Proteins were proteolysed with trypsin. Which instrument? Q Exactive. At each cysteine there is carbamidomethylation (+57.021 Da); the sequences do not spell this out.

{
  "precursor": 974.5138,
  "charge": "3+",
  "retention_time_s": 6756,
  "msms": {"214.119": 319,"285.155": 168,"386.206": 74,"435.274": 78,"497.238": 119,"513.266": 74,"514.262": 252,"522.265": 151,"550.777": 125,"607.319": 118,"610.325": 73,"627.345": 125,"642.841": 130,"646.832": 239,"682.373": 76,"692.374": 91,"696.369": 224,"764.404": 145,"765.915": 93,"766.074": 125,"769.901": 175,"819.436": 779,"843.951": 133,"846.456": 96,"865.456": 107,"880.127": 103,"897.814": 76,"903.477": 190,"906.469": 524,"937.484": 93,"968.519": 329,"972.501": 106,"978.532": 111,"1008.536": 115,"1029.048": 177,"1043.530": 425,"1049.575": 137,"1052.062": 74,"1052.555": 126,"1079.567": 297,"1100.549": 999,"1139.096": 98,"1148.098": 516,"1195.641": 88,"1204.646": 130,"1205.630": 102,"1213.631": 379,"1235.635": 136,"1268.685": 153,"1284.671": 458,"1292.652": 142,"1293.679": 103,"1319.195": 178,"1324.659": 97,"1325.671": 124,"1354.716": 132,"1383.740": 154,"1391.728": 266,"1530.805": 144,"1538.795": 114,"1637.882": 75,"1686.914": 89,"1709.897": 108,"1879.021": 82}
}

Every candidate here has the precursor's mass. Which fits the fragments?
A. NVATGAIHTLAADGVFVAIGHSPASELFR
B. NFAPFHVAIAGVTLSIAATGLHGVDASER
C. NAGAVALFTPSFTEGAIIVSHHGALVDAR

NVATGAIHTLAADGVFVAIGHSPASELFR, labeled A.

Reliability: 99%
Fragment assignments: y10 at 1100.55 | y7 at 819.44 | y8 at 906.47 | y22^2 at 1148.10 | y12 at 1284.67 | y9 at 1043.53 | y11 at 1213.63 | precursor-18^3 at 968.52 | b2 at 214.12 | y21^2 at 1079.57 | b15 at 1391.73 | b6 at 514.26 | b14^2 at 646.83 | b15^2 at 696.37 | y27^3 at 903.48 | y26^2 at 1319.20 | y20^2 at 1029.05 | b16^2 at 769.90 | b3 at 285.16 | y13 at 1383.74 | y9^2 at 522.27 | b8 at 764.40 | y14 at 1530.81 | b14 at 1292.65 | b11 at 1049.58 | b13 at 1235.64 | y16^2 at 843.95 | y27^2 at 1354.72 | y23^2 at 1204.65 | y12^2 at 642.84 | b22^2 13C at 1052.56 | y10^2 at 550.78 | b7 at 627.35 | b6-17 at 497.24 | y11^2 at 607.32 | b21^2 at 1008.54 | b16 at 1538.80 | b10 at 978.53 | b9 at 865.46 | y19^2 at 972.50 | y22-18^2 at 1139.10 | y14^2 at 765.92 | y13^2 at 692.37 | y16 at 1686.91 | b20 at 1879.02 | y3 at 435.27 | b17 at 1637.88 | y9-18^2 at 513.27 | b22^2 at 1052.06 | b4 at 386.21 | b7-17 at 610.33